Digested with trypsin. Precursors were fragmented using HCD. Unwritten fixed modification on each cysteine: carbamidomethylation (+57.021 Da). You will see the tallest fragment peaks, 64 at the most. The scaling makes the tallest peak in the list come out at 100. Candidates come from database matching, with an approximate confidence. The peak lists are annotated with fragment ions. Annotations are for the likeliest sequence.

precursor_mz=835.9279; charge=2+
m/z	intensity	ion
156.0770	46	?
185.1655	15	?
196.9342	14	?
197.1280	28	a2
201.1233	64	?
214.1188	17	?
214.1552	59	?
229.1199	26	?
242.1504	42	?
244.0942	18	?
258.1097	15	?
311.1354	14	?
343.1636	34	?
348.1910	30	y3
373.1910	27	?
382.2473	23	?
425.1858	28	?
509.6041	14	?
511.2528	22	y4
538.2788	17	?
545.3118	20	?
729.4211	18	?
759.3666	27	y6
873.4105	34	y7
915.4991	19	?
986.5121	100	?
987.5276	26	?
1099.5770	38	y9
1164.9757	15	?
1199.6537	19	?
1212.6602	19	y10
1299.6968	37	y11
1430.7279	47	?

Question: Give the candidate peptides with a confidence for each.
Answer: {"[Gln->pyro-Glu]-QLM[Oxidation]SLIINTFYSNK": "99%"}

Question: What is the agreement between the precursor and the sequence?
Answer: The m/z calculates to 835.9265, so the error is +1.6 ppm.

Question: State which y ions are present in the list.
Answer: y3, y4, y6, y7, y9, y10 and y11.

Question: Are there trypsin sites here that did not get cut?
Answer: No missed cleavages.